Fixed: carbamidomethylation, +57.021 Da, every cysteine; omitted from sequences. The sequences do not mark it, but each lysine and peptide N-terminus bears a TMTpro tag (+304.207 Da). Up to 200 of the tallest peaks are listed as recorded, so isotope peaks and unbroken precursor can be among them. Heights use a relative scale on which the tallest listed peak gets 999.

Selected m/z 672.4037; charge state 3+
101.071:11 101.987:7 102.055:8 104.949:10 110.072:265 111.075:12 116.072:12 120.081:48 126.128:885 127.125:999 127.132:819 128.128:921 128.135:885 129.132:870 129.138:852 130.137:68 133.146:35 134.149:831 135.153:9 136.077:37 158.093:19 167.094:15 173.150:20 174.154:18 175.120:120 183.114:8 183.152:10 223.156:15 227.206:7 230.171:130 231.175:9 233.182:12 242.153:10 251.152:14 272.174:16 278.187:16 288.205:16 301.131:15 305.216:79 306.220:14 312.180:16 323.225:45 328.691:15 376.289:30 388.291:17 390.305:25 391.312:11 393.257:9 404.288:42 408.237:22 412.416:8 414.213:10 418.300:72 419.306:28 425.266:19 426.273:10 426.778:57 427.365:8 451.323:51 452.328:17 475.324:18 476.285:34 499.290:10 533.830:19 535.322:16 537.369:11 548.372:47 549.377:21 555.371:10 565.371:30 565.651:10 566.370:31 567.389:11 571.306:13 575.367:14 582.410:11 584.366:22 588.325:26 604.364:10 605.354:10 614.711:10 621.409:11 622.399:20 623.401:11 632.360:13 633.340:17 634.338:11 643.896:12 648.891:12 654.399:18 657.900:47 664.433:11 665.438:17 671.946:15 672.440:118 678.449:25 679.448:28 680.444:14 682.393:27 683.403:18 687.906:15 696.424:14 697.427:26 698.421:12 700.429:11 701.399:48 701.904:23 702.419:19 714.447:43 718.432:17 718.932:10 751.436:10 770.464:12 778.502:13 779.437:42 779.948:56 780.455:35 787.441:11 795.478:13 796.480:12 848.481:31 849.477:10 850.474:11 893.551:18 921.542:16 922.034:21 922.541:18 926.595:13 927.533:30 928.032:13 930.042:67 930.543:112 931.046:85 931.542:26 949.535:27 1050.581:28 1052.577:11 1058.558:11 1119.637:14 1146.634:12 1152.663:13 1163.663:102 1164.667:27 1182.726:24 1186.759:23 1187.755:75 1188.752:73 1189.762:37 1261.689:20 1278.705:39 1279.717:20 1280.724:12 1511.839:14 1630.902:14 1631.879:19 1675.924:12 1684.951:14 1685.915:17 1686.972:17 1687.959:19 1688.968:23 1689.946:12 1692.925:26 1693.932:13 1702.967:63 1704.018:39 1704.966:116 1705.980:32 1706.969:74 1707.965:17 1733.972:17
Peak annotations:
| m/z | ion |
|---|---|
| 175.120 | y1 +R |
| 288.205 | y2 +L |
| 425.266 | y3 +H |
| 588.325 | y4 +Y |
| 701.399 | y5 +L |
| 848.481 | y6 +F |
| 949.535 | y7 +T |
| 1050.581 | y8 +T |
| 1163.663 | y9 +L |
| 1278.705 | y10 +D |
| 426.778 | b2 2+ +KD |
| 584.366 | b5 2+ +LTT |
| 657.900 | b6 2+ +F |
| 714.447 | b7 2+ +L |
| 158.093 | y1-NH3 |
| 408.237 | y3-NH3 |
| 571.306 | y4-NH3 |
| 1146.634 | y9-NH3 |
| 1261.689 | y10-NH3 |
| 575.367 | b5-H2O 2+ |
| 648.891 | b6-H2O 2+ |
| 414.213 | internal LYH |
| 110.072 | imm H |
| 120.081 | imm F |
| 136.077 | imm Y |
| 305.216 | whole tag |
| 126.128 | tag reporter |
| 127.125 | tag reporter |
| 127.132 | tag reporter |
| 128.128 | tag reporter |
| 128.135 | tag reporter |
| 129.132 | tag reporter |
| 129.138 | tag reporter |
| 130.137 | tag reporter |
| 133.146 | tag reporter |
| 134.149 | tag reporter |
| 135.153 | tag reporter |
| 111.075 | imm H isotope |
| 306.220 | whole tag isotope |
| 426.273 | y3 isotope |
| 849.477 | y6 isotope |
| 850.474 | y6 2nd isotope |
| 1164.667 | y9 isotope |
| 1279.717 | y10 isotope |
| 1280.724 | y10 2nd isotope |
Assignment: KDLTTFLYHLR, 99%
Mods: only the fixed ones
Molecular formula: C82[13C]14H153N19[15N]4O23
Matched intensity: 73%
Species: Mus musculus
Neutral mass: 2014.189 Da

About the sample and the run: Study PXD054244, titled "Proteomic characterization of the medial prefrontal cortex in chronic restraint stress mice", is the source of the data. The sample material stems from Mus musculus. The sample: material: medial prefrontal cortex. Digestion: trypsin. Recorded on Orbitrap Fusion Lumos.